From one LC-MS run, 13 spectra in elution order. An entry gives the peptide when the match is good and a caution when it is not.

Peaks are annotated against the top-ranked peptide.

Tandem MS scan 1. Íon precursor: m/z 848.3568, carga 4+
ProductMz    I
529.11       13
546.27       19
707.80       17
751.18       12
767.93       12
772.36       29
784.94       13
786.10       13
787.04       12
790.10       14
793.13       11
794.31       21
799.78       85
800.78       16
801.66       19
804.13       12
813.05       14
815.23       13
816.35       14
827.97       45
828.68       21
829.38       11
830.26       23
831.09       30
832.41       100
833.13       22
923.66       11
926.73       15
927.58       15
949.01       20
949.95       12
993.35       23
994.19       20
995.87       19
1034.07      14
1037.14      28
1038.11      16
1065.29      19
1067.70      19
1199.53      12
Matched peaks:
  529.11 y5-NH3
  546.27 y5 or b9^2+
  707.80 y12^2+
  751.18 b6
  772.36 y13^2+ or y7-H2O
  790.10 y7
  799.78 y21^3+
  827.97 y14-H2O^2+
  993.35 y17^2+
  995.87 y26^3+
Top candidate: [Acetyl]-M[Oxidation]DTTDEKDPNISGQKEEDHQDEEDQPSSK (strong)

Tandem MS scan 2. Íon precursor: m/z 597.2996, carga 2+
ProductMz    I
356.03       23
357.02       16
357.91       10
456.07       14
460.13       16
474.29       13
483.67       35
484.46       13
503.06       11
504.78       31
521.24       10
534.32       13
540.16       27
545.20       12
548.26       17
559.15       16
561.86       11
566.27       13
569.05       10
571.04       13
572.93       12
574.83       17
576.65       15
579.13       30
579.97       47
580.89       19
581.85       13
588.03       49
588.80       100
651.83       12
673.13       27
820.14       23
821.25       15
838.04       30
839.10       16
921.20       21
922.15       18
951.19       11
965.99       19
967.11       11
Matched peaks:
  356.03 b5-H2O
  460.13 y4
  503.06 b6-H2O
  559.15 y5
  588.03 parent-H2O^2+
  673.13 y6
  820.14 y7
  821.25 y7 13C
  921.20 y8
Top candidate: GSGATFNVQQGK (very strong)

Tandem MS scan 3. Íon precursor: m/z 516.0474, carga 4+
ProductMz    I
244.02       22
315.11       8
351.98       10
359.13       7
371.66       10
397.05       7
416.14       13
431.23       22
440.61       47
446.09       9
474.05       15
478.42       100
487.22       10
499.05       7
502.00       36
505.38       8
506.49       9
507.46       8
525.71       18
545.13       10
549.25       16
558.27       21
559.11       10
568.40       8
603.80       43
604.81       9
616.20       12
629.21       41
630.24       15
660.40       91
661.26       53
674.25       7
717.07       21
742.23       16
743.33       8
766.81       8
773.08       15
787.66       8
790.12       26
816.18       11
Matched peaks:
  244.02 y5^2+
  315.11 y7^2+
  359.13 y3
  371.66 y8^2+
  416.14 y4
  440.61 b12^3+
  478.42 b13^3+
  487.22 y5
  502.00 b14^3+
  525.71 b15^3+
  558.27 y6
  559.11 y6 13C
  603.80 b11^2+
  629.21 y7
  630.24 y7 13C
  660.40 b12^2+
  717.07 b13^2+
  742.23 y8
  787.66 b15^2+
  790.12 y15^2+
Top candidate: KPVASIC[Carbamidomethyl]HGQQILAAAGVLK (strong)

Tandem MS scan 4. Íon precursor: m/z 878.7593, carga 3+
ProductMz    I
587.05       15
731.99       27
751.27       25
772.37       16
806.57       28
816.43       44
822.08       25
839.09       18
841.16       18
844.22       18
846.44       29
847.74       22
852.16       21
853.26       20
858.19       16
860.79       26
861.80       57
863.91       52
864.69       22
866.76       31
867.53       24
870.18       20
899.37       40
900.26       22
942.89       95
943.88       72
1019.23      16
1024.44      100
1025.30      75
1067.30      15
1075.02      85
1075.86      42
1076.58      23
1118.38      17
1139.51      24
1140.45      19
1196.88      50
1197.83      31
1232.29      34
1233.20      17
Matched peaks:
  587.05 y11^2+ or b6
  731.99 b15^2+
  806.57 y16^2+
  844.22 y8
  863.91 y17^2+
  899.37 y18^2+
  942.89 y19^2+
  1024.44 y20^2+
  1075.02 y21^2+
  1139.51 y22^2+
  1196.88 y23^2+
Top candidate: GLADETYSADGVALVQISGTSSHNNK (strong)

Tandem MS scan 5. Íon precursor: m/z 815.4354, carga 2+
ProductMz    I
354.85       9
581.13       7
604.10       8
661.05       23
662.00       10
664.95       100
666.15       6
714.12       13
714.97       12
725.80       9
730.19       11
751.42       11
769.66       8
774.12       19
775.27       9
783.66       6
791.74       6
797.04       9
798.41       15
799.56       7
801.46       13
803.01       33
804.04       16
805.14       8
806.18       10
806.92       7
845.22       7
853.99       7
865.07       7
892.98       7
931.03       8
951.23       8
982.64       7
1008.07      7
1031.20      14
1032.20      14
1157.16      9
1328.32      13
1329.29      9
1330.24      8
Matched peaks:
  581.13 b6-H2O
  604.10 y5
  661.05 y6
  662.00 y6 13C
  664.95 y12^2+
  714.12 y13^2+
  774.12 y7
  775.27 y7 13C
  806.18 parent-H2O^2+
  845.22 y8
  951.23 b9-H2O
  1031.20 y9
  1328.32 y12
  1329.29 y12 13C
Top candidate: TTVPSIWAIGDVTNR (very strong)

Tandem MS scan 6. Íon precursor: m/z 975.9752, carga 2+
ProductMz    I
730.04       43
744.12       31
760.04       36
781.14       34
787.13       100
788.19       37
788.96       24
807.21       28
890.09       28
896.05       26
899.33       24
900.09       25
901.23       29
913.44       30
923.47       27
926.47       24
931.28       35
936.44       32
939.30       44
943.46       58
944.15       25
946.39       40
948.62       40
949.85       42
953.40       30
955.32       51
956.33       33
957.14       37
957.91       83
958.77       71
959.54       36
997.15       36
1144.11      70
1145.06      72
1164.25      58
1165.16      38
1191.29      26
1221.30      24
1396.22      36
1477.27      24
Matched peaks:
  730.04 y7
  760.04 b7
  787.13 y8
  788.19 y8 13C
  900.09 y9
  1164.25 b10
  1165.16 b10 13C
  1191.29 y11
  1221.30 b11
Top candidate: ELELAGFQYLGGPEDGQK (weak)

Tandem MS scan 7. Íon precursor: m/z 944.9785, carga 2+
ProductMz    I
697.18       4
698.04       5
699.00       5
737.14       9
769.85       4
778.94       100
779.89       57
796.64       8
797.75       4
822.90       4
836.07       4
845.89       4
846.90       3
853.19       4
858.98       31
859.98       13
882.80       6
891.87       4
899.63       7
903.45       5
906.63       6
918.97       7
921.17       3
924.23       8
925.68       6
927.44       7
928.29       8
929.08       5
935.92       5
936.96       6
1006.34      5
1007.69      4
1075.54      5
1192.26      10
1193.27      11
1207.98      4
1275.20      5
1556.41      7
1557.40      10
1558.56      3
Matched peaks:
  697.18 b7
  737.14 y6
  778.94 y15^2+
  836.07 y7
  858.98 y16^2+
  1006.34 y9
  1192.26 y11
Top candidate: TAC[Carbamidomethyl]PPGIADGLVSNFEIK (strong)

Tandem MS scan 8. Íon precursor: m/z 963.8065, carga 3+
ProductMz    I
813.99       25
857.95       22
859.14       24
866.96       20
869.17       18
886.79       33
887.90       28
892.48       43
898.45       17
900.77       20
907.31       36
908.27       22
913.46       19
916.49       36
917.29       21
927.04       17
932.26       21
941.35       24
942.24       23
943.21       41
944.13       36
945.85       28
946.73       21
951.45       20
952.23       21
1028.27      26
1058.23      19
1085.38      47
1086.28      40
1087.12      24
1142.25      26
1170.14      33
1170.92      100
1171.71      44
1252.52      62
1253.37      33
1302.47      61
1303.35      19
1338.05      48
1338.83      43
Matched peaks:
  857.95 b16-H2O^2+
  866.96 b16^2+
  892.48 y24^3+
  916.49 b17^2+
  943.21 y16^2+
  1085.38 y19^2+
  1142.25 y20^2+
  1170.92 y21^2+
  1252.52 y22^2+
  1302.47 y23^2+
  1338.05 y24^2+
Top candidate: TLATYGINAVC[Carbamidomethyl]THLGC[Carbamidomethyl]VVPWNTAENK (strong)

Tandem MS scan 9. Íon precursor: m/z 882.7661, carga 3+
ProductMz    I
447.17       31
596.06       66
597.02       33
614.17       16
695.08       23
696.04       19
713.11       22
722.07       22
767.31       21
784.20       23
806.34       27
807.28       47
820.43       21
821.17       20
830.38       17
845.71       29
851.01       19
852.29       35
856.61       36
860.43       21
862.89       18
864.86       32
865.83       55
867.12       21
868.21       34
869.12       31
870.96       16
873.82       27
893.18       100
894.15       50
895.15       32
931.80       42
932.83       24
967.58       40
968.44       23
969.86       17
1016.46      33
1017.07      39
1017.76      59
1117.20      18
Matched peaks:
  447.17 y8^2+
  596.06 y5
  597.02 y5 13C
  614.17 b6
  695.08 y6
  713.11 b7
  767.31 b8-NH3
  784.20 b8
  821.17 b16^2+
  868.21 b17-H2O^2+ or b9-NH3
  893.18 y8
  894.15 y8 13C
  931.80 y17^2+
  967.58 y18^2+ or b19-H2O^2+
  1017.07 y19^2+ or b20-H2O^2+
Top candidate: TSLVNVVATGGYSEDM[Oxidation]IPTVGFNMK (strong)

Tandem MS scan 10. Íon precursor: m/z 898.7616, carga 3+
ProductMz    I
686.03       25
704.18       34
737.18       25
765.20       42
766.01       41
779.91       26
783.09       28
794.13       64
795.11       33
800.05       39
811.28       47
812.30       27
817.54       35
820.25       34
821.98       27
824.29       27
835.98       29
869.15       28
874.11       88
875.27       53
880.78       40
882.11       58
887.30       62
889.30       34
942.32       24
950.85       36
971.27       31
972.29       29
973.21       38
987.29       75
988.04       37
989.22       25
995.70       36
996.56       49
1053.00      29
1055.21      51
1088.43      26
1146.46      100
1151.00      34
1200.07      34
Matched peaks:
  704.18 b7
  737.18 y12^2+
  765.20 y13^2+
  794.13 y6
  795.11 y6 13C
  820.25 b16^2+
  821.98 y14^2+
  950.85 b18^2+
  995.70 y17^2+
  1055.21 y8
  1088.43 y19^2+
Top candidate: LAATYALYNALGFAQANFNNDM[Oxidation]ER (strong)

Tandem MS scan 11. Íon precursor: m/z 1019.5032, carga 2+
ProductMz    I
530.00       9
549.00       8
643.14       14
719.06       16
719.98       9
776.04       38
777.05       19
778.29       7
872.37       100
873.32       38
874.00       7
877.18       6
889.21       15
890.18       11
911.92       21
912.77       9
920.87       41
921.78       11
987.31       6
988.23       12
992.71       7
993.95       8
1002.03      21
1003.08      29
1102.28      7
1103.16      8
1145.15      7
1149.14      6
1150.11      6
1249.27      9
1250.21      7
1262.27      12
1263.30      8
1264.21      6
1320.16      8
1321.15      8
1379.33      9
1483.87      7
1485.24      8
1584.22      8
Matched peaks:
  549.00 y5
  719.06 y7
  719.98 y7 13C
  776.04 y8
  777.05 y8 13C
  872.37 y16^2+
  889.21 y9
  890.18 y9 13C
  988.23 y10
  1102.28 y11
  1149.14 b9
  1249.27 y12
  1250.21 y12 13C
  1262.27 b10
  1263.30 b10 13C
Top candidate: FFPYYAFNVLGGLDTEGK (very strong)

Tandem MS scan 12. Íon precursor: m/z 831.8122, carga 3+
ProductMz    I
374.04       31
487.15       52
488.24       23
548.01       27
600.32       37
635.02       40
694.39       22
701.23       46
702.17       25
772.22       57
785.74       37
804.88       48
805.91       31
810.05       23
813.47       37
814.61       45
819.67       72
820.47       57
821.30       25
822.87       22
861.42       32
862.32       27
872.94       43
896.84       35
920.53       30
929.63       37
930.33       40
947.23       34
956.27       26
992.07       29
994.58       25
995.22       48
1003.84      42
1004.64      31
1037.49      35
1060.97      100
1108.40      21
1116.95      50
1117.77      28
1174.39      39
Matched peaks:
  374.04 y3
  487.15 y4
  488.24 y4 13C
  600.32 y5
  694.39 y13^2+
  701.23 y6
  702.17 y6 13C
  772.22 y7
  804.88 b15^2+
  861.42 b16^2+
  896.84 b17^2+
  947.23 b18^2+
  956.27 y9
  1003.84 b19^2+
  1060.97 b20^2+
  1108.40 b21-H2O^2+ or b21-NH3^2+
  1116.95 b21^2+
  1174.39 b22^2+
Top candidate: QKPLLIVAEDVDSEALATLILNK (strong)

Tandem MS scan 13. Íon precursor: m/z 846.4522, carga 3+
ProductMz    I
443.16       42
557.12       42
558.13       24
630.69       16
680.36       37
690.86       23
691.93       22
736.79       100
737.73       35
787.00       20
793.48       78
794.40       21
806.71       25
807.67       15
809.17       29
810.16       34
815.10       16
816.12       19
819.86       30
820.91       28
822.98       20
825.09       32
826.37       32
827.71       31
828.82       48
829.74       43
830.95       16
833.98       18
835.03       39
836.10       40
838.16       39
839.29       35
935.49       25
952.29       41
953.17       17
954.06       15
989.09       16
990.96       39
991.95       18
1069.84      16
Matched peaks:
  443.16 y4
  557.12 y5
  630.69 b11^2+
  680.36 b12^2+
  736.79 b13^2+
  787.00 b7
  793.48 b14^2+
  838.16 y8
  952.29 y9
  953.17 y9 13C
  990.96 b18^2+
Top candidate: ALMDINENPVYVLLNPAINPAQK (weak)

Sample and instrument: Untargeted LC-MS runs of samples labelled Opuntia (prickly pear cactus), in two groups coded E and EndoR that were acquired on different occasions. Digested with trypsin. Fragmentation | CID. Fragments were measured at unit resolution, so match them within 0.5 m/z.